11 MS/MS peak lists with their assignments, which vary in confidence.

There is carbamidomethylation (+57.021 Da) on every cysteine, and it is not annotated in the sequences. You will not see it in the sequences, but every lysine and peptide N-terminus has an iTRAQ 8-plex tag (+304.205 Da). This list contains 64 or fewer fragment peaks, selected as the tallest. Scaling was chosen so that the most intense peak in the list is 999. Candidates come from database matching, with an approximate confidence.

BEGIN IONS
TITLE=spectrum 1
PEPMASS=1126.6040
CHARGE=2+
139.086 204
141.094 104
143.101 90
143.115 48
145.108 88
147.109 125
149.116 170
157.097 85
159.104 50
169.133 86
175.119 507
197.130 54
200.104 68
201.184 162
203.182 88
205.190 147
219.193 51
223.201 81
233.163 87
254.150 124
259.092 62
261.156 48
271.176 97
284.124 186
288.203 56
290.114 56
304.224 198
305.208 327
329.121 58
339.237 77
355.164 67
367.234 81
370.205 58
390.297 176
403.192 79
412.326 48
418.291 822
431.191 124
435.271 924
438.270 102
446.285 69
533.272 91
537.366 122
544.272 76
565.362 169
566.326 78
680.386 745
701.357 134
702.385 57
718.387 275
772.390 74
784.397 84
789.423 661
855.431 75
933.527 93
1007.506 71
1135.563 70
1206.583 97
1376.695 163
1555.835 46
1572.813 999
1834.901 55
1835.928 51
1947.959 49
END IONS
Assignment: IFDPVGLAQW(diox)APADFLR (probable, 90%)
Molecular formula: C99[13C]7H158N25[15N]O28
Mass error: -0.4 ppm
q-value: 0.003
Protein: Fucoxanthin chlorophyll a/c protein, deviant (PHATRDRAFT_48798, B7G8E5)
Residues whose order the peaks leave open: P4-V5, P12-D14
Identified fragments:
m/z 175.119: y1 +R
m/z 288.203: y2 +L
m/z 435.271: y3 +F
m/z 718.387: y6 +PAD
m/z 789.423: y7 +A
m/z 1007.506: y8 +W(diox)
m/z 1135.563: y9 +Q
m/z 1206.583: y10 +A
m/z 1376.695: y12 +GL
m/z 1572.813: y14 +PV
m/z 1834.901: y16 +FD
m/z 418.291: b1 +I
m/z 565.362: b2 +F
m/z 680.386: b3 +D
m/z 933.527: b6 +PVG
m/z 271.176: y2-NH3
m/z 533.272: y4-NH3
m/z 701.357: y6-NH3
m/z 772.390: y7-NH3
m/z 1947.959: b15-NH3
m/z 390.297: a1
m/z 537.366: a2
m/z 157.097: internal-VG
m/z 169.133: internal-PV-CO
m/z 197.130: internal-PV
m/z 200.104: internal-AQ
m/z 254.150: internal-PVG
m/z 284.124: internal-PAD
m/z 290.114: internal-W(diox)A
m/z 367.234: internal-PVGL
m/z 370.205: internal-GLAQ
m/z 431.191: internal-PADF
m/z 438.270: internal-PVGLA
m/z 544.272: internal-PADFL
m/z 566.326: internal-PVGLAQ

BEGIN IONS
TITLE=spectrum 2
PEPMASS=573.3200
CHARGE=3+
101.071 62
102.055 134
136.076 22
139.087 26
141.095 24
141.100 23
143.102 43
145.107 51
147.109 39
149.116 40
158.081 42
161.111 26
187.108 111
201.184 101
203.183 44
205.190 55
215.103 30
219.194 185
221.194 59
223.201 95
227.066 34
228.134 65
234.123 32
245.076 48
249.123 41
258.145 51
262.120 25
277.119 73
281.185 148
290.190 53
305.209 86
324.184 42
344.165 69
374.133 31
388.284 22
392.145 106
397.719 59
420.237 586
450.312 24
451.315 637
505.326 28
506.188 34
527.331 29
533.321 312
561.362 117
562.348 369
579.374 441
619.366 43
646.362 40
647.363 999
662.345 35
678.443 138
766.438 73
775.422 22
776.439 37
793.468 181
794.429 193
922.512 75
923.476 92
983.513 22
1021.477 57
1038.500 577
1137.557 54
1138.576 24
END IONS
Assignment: DINFEDVQK selected as M+2 (confident, 99%)
Molecular formula: C62[13C]14H122N18[15N]2O24
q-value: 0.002
Protein: NmrA-like domain-containing protein (ycf39, A0A6B9XSA1)
Residues whose order the peaks leave open: none
Identified fragments:
m/z 451.315: y1 +K
m/z 579.374: y2 +Q
m/z 290.190: y2(2+)
m/z 678.443: y3 +V
m/z 793.468: y4 +D
m/z 922.512: y5 +E
m/z 420.237: b1 +D
m/z 533.321: b2 +I
m/z 647.363: b3 +N
m/z 794.429: b4 +F
m/z 923.476: b5 +E
m/z 1038.500: b6 +D
m/z 1137.557: b7 +V
m/z 561.362: y2-H2O
m/z 562.348: y2-NH3
m/z 776.439: y4-NH3
m/z 1021.477: b6-NH3
m/z 505.326: a2
m/z 619.366: a3
m/z 766.438: a4
m/z 187.108: internal-DV-CO
m/z 215.103: internal-DV
m/z 227.066: internal-ED-H2O
m/z 228.134: internal-IN
m/z 245.076: internal-ED
m/z 249.123: internal-FE-CO
m/z 277.119: internal-FE
m/z 374.133: internal-FED-H2O
m/z 392.145: internal-FED
m/z 506.188: internal-NFED
m/z 101.071: Q immonium
m/z 102.055: E immonium
m/z 305.209: intact tag

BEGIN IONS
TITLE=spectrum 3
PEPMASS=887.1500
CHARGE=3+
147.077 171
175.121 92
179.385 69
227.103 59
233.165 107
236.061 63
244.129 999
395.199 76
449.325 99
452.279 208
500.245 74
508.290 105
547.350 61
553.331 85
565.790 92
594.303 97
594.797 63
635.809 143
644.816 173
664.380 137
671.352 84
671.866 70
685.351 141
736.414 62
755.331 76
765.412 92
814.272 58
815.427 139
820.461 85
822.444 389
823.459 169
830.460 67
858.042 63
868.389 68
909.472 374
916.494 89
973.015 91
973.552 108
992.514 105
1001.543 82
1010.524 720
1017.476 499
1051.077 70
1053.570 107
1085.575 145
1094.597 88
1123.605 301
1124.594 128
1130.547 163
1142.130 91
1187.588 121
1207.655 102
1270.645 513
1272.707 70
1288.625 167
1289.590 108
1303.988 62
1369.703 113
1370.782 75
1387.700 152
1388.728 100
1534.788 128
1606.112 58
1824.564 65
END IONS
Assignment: AAQMGILAFMVHEQLGVSLLPQ selected as M+2 (unlikely, 30%) or something else (likely, 70%)
Identified fragments:
m/z 147.077: y1 +Q
m/z 244.129: y2 +P
m/z 916.494: b14(2+)
m/z 973.015: b15(2+) +L
m/z 1001.543: b16(2+) +G
m/z 1051.077: b17(2+) +V
m/z 1094.597: b18(2+) +S
m/z 1207.655: b20(2+) +LL
m/z 227.103: y2-NH3
m/z 992.514: b16-H2O(2+)
m/z 1085.575: b18-H2O(2+)
m/z 1142.130: b19-H2O(2+)
m/z 547.350: a3

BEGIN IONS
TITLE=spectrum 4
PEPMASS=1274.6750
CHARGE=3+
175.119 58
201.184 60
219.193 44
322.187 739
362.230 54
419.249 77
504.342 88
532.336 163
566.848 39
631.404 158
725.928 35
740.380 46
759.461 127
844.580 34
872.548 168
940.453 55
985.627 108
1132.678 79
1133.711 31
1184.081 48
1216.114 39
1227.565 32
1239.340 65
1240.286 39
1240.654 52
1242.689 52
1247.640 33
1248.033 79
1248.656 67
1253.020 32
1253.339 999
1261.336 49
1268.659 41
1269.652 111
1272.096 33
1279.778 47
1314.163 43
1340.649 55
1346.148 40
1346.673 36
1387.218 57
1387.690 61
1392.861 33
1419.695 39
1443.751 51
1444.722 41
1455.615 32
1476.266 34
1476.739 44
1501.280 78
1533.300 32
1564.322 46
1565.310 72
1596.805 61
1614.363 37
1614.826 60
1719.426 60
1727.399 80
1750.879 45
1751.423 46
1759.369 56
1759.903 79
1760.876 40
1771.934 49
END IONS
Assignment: GGLVQLLFFIGVLESSVM(ox)RDLTGEAEFVGDFR (probable, 90%)
Molecular formula: C167[13C]7H273N42[15N]O51S
Mass error: +0.4 ppm
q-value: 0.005
Residues whose order the peaks leave open: G11-D20, T22-E24, A25-E26, F27-D30
Identified fragments:
m/z 175.119: y1 +R
m/z 322.187: y2 +F
m/z 740.380: y6
m/z 940.453: y8 +AE
m/z 1227.565: y11 +TGE
m/z 1340.649: y12 +L
m/z 362.230: b1 +G
m/z 419.249: b2 +G
m/z 532.336: b3 +L
m/z 631.404: b4 +V
m/z 759.461: b5 +Q
m/z 872.548: b6 +L
m/z 985.627: b7 +L
m/z 1279.778: b9 +FF
m/z 1392.861: b10 +I
m/z 1533.300: b26-NH3(2+)
m/z 504.342: a3
m/z 1253.339: precursor-CH4SO(3+)
m/z 1268.659: precursor-H2O(3+)

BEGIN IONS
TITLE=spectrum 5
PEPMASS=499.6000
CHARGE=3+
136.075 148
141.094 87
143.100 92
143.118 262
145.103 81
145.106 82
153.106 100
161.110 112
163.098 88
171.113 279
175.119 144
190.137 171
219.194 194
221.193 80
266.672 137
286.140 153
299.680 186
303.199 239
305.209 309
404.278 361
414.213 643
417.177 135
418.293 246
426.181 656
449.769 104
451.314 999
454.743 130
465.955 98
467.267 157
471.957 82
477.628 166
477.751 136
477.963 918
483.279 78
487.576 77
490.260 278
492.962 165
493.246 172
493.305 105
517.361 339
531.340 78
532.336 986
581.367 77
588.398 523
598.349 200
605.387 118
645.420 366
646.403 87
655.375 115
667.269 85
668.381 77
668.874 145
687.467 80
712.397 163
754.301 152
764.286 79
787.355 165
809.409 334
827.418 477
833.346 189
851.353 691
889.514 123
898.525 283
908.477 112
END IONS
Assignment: INIPSM(ox)TEDR selected as M+1 (confident, 99%)
Molecular formula: C55[13C]7H106N17[15N]O22S
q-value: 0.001
Protein: Ribosome recycling factor domain-containing protein (PTTT1_LOCUS36658, A0A8J9T1D8)
Residues whose order the peaks leave open: M6-D9
Identified fragments:
m/z 175.119: y1 +R
m/z 667.269: y5
m/z 754.301: y6 +S
m/z 851.353: y7 +P
m/z 426.181: y7(2+)
m/z 418.293: b1 +I
m/z 532.336: b2 +N
m/z 645.420: b3 +I
m/z 787.355: y7-CH4SO
m/z 833.346: y7-H2O
m/z 417.177: y7-H2O(2+)
m/z 305.209: intact tag

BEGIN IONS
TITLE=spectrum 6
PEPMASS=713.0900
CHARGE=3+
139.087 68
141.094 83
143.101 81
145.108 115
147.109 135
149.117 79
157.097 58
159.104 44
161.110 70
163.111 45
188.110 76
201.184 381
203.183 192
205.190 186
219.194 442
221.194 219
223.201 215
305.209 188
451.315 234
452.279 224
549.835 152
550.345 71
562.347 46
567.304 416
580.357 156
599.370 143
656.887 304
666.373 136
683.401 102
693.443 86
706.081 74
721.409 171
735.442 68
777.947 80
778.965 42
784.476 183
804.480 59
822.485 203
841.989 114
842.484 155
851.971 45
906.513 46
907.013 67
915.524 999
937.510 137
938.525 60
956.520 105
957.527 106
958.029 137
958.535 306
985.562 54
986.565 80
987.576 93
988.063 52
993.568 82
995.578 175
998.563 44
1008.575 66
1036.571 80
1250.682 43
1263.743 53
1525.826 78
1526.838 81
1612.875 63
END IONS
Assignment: FDVKVDEIEK selected as M+3 (confident, 99%)
Molecular formula: C76[13C]21H160N21[15N]3O28
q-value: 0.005
Protein: 40S ribosomal protein S15a (PHATRDRAFT_23691, B7GCP9)
Residues whose order the peaks leave open: none
Identified fragments:
m/z 451.315: y1 +K
m/z 580.357: y2 +E
m/z 693.443: y3 +I
m/z 822.485: y4 +E
m/z 937.510: y5 +D
m/z 1036.571: y6 +V
m/z 784.476: y8(2+) +VK
m/z 841.989: y9(2+) +D
m/z 452.279: b1 +F
m/z 567.304: b2 +D
m/z 666.373: b3 +V
m/z 549.835: b4(2+) +K
m/z 599.370: b5(2+) +V
m/z 656.887: b6(2+) +D
m/z 721.409: b7(2+) +E
m/z 777.947: b8(2+) +I
m/z 562.347: y2-H2O
m/z 804.480: y4-H2O
m/z 706.081: precursor-H2O(3+)
m/z 305.209: intact tag
m/z 842.484: y9(2+)+i

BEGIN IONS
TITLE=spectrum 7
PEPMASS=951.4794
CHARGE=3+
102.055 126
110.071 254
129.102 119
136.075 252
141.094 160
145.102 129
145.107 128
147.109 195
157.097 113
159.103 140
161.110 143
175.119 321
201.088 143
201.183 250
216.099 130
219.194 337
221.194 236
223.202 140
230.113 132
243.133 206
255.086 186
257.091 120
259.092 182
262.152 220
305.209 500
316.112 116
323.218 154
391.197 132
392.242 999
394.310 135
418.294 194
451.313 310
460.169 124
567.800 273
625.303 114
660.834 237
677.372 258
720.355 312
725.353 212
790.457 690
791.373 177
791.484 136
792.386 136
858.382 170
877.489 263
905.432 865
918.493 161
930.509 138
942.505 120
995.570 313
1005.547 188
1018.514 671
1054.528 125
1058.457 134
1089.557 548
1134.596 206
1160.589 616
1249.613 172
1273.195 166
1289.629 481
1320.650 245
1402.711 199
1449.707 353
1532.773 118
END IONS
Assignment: SPSTLSQEDAELQ(deam)AAINASLEESR selected as M+1 (probable, 85%) or something else (unlikely, 15%)
Molecular formula: C111[13C]7H195N32[15N]O48
Protein: Uncharacterized protein (PHATRDRAFT_47461, B7G3G2)
Residues whose order the peaks leave open: P2-T4, N17-A18, S19-E21
Identified fragments:
m/z 175.119: y1 +R
m/z 262.152: y2 +S
m/z 391.197: y3 +E
m/z 720.355: y6 +SLE
m/z 905.432: y8 +NA
m/z 1018.514: y9 +I
m/z 1089.557: y10 +A
m/z 1160.589: y11 +A
m/z 1289.629: y12 +Q(deam)
m/z 1402.711: y13 +L
m/z 392.242: b1 +S
m/z 677.372: b4 +PST
m/z 790.457: b5 +L
m/z 877.489: b6 +S
m/z 1005.547: b7 +Q
m/z 1134.596: b8 +E
m/z 1249.613: b9 +D
m/z 1320.650: b10 +A
m/z 1449.707: b11 +E
m/z 201.088: internal-AE
m/z 216.099: internal-SQ
m/z 243.133: internal-EL
m/z 259.092: internal-EE
m/z 316.112: internal-EDA
m/z 460.169: internal-SQED
m/z 102.055: E immonium

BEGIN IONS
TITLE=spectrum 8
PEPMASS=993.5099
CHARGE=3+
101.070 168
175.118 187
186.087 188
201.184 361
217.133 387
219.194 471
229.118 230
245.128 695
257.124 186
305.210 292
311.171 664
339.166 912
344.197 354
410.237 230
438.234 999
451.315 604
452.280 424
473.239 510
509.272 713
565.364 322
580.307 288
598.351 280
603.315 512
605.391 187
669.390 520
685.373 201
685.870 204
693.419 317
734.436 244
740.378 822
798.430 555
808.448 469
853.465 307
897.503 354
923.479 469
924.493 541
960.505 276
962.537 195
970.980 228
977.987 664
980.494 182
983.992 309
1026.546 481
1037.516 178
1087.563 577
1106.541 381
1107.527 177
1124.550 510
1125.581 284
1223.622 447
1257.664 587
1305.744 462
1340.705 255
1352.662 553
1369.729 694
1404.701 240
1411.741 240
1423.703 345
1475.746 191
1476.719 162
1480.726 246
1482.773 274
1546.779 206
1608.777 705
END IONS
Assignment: FLQDN(deam)GGSVEAGQPFVEVEAM(ox)K selected as M+1 (probable, 90%)
Molecular formula: C117[13C]14H205N31[15N]2O43S
Protein: Acetyl-coa carboxylase (ACC1, B7G7S4)
Residues whose order the peaks leave open: P14-V16
Identified fragments:
m/z 451.315: y1 +K
m/z 598.351: y2 +M(ox)
m/z 669.390: y3 +A
m/z 798.430: y4 +E
m/z 897.503: y5 +V
m/z 1026.546: y6 +E
m/z 1369.729: y9 +PFV
m/z 685.373: y9(2+)
m/z 452.280: b1 +F
m/z 565.364: b2 +L
m/z 693.419: b3 +Q
m/z 808.448: b4 +D
m/z 923.479: b5 +N(deam)
m/z 980.494: b6 +G
m/z 1037.516: b7 +G
m/z 1124.550: b8 +S
m/z 1223.622: b9 +V
m/z 1352.662: b10 +E
m/z 1423.703: b11 +A
m/z 1480.726: b12 +G
m/z 1608.777: b13 +Q
m/z 605.391: y3-CH4SO
m/z 734.436: y4-CH4SO
m/z 1106.541: b8-H2O
m/z 1107.527: b8-NH3
m/z 257.124: internal-AGQ
m/z 344.197: internal-PFV
m/z 473.239: internal-PFVE
m/z 101.070: Q immonium
m/z 305.210: intact tag
m/z 685.870: y9(2+)+i

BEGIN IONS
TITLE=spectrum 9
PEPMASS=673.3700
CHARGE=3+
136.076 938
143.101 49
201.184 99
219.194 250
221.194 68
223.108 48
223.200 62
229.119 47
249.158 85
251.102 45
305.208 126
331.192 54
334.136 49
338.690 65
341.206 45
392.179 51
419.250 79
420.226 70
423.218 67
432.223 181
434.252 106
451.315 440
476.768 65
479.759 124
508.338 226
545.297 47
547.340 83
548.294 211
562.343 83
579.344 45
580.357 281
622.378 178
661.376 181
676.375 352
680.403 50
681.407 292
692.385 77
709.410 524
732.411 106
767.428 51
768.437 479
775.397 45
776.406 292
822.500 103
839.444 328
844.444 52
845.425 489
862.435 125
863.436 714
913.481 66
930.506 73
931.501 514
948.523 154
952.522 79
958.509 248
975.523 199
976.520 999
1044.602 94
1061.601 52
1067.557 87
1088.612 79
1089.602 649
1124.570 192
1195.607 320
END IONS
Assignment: ELEYLDGAISNGK selected as M+1 (confident, 99%)
Molecular formula: C75[13C]14H145N21[15N]2O29
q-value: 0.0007
Protein: Phosphoglycerate kinase (PGK1, Q9M7P7)
Residues whose order the peaks leave open: none
Identified fragments:
m/z 451.315: y1 +K
m/z 508.338: y2 +G
m/z 622.378: y3 +N
m/z 709.410: y4 +S
m/z 822.500: y5 +I
m/z 434.252: b1 +E
m/z 547.340: b2 +L
m/z 676.375: b3 +E
m/z 839.444: b4 +Y
m/z 952.522: b5 +L
m/z 1067.557: b6 +D
m/z 1124.570: b7 +G
m/z 1195.607: b8 +A
m/z 692.385: y4-NH3
m/z 392.179: internal-YLD
m/z 136.076: Y immonium
m/z 305.208: intact tag

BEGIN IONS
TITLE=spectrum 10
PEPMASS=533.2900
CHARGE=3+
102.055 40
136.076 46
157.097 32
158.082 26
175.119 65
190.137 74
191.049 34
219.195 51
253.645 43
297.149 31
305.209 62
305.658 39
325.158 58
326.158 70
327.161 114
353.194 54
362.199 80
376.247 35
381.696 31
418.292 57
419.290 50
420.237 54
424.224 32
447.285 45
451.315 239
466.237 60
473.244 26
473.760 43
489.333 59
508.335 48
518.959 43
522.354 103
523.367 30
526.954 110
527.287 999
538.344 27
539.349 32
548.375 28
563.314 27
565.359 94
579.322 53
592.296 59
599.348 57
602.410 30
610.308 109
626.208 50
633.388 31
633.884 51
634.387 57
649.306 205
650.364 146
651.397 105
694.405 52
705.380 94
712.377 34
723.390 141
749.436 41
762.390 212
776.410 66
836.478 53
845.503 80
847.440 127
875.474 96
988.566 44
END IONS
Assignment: AAVDDAVALYQR selected as M+2 (confident, 99%)
Molecular formula: C63[13C]7H114N19[15N]O22
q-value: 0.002
Protein: Uncharacterized protein (PTTT1_LOCUS1155, A0A8J9SX38)
Residues whose order the peaks leave open: V3-D5, Y10-Q11
Identified fragments:
m/z 175.119: y1 +R
m/z 466.237: y3 +YQ
m/z 579.322: y4 +L
m/z 650.364: y5 +A
m/z 749.436: y6 +V
m/z 376.247: b1 +A
m/z 447.285: b2 +A
m/z 776.410: b5 +VDD
m/z 847.440: b6 +A
m/z 419.290: a2
m/z 526.954: precursor-NH3(3+)
m/z 136.076: Y immonium
m/z 305.209: intact tag
m/z 527.287: precursor-NH3(3+)+i

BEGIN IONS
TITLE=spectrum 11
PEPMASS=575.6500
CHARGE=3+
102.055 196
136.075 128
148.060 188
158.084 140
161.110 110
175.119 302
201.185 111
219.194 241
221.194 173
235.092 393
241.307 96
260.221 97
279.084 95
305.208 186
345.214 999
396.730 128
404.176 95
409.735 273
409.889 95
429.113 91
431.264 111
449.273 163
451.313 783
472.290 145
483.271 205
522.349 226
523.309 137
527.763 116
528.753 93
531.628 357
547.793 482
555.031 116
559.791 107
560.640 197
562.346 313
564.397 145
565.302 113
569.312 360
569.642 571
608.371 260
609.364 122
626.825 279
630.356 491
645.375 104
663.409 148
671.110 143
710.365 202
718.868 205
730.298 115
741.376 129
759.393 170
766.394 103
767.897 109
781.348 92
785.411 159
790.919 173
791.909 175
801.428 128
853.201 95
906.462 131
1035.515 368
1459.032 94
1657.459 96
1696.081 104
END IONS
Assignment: RIDEFEGTPSIR selected as M+1 (confident, 99%)
Molecular formula: C68[13C]7H122N21[15N]O24
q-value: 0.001
Protein: Uncharacterized protein (PTTT1_LOCUS14408, A0A8J9T2J3)
Residues whose order the peaks leave open: R1-D3, G7-T8, P9-S10
Identified fragments:
m/z 175.119: y1 +R
m/z 472.290: y4 +PSI
m/z 630.356: y6 +GT
m/z 759.393: y7 +E
m/z 906.462: y8 +F
m/z 1035.515: y9 +E
m/z 345.214: b3(2+) +RID
m/z 409.735: b4(2+) +E
m/z 483.271: b5(2+) +F
m/z 547.793: b6(2+) +E
m/z 626.825: b8(2+) +GT
m/z 718.868: b10(2+) +PS
m/z 741.376: y7-H2O
m/z 801.428: b4-NH3
m/z 710.365: b10-NH3(2+)
m/z 766.394: b11-H2O(2+)
m/z 569.312: precursor-H2O(3+)
m/z 569.642: precursor-NH3(3+)
m/z 102.055: E immonium

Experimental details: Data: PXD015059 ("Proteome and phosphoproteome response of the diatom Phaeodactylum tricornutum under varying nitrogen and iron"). The analysed material came from Phaeodactylum tricornutum. Proteins were cut into peptides with trypsin. Measured on LTQ Orbitrap Velos.